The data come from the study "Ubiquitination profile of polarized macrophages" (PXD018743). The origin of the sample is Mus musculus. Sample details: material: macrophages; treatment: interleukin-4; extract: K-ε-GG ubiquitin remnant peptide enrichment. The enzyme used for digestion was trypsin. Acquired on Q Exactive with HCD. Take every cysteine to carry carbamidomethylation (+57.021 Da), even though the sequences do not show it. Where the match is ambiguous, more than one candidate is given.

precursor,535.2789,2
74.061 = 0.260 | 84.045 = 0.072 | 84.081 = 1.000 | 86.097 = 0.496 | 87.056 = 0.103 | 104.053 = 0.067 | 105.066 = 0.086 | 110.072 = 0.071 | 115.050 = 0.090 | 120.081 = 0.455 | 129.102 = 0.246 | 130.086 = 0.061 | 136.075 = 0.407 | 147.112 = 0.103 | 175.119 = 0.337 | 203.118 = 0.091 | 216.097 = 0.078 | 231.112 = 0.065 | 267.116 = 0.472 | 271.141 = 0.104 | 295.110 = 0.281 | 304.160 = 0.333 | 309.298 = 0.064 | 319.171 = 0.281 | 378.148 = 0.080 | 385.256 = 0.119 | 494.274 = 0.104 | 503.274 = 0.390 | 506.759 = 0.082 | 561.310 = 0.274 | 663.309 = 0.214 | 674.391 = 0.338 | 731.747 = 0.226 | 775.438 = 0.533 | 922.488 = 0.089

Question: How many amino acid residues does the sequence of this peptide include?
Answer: It contains 8 residues.

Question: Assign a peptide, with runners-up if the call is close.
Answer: M[Oxidation]FTLK[GG]GSR
P(correct): 99%

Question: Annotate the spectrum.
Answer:
y1: 175.119
y3: 319.171
y4: 561.310
y5: 674.391
y6: 775.438
b2: 295.110
b2-CH4SO: 231.112
b3-H2O: 378.148
a2: 267.116
precursor-CH4SO++: 503.274
Imm-T: 74.061
Imm-L/I: 86.097
Imm-M: 104.053
Imm-F: 120.081